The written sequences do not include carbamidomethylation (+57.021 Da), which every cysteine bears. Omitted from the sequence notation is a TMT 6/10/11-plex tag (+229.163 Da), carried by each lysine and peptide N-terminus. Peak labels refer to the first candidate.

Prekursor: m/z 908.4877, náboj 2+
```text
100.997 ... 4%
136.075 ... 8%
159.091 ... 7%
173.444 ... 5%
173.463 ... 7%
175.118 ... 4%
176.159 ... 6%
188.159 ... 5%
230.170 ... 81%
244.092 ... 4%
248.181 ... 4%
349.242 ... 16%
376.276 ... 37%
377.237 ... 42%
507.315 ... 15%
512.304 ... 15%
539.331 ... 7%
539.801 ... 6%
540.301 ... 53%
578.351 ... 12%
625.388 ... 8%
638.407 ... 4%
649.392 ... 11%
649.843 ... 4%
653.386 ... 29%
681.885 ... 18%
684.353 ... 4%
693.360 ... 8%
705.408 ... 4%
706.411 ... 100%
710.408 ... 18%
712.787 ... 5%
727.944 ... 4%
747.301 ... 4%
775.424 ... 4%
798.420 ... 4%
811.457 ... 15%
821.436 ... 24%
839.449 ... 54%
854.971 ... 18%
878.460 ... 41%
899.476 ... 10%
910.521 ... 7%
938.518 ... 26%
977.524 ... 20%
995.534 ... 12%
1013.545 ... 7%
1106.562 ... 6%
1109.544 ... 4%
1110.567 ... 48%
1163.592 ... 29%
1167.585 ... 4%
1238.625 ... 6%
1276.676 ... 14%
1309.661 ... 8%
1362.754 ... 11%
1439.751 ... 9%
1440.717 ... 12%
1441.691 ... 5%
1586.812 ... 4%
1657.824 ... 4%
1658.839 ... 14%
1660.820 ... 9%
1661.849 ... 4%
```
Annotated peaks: 376.276 y1 +K, 507.315 y2 +M, 578.351 y3 +A, 649.392 y4 +A, 706.411 y5 +G, 821.436 y6 +N[Deamidated], 878.460 y7 +G, 977.524 y8 +V, 1106.562 y9 +E, 1163.592 y10 +G, 1276.676 y11 +L, 1439.751 y12 +Y, 377.237 b1 +F, 540.301 b2 +Y, 653.386 b3 +L, 710.408 b4 +G, 839.449 b5 +E, 938.518 b6 +V, 995.534 b7 +G, 1110.567 b8 +N[Deamidated], 1167.585 b9 +G, 1238.625 b10 +A, 1309.661 b11 +A, 349.242 a1, 512.304 a2, 625.388 a3, 811.457 a5, 910.521 a6, 899.476 prec-H2O 2+, 244.092 int(N[Deamidated]GA), 136.075 imm. Y, 230.170 cleaved tag
Best match: FYLGEVGN[Deamidated]GAAMK
Assignment confidence: high
Mods: deamidation on N8
Chemical formula: C77[13C]8H132N16[15N]2O23S
Calculated mass: 1814.9643 Da
Precursor mass error: -1.9 ppm
Residues the ladder does not order: none

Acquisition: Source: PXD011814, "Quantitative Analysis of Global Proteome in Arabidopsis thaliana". This one is from Arabidopsis thaliana. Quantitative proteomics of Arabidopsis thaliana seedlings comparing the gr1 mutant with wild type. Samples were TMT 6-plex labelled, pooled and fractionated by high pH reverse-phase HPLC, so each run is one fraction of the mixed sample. Sample conditions: material: seedling. Protease used: trypsin. Instrument: Q Exactive; fragmentation: HCD.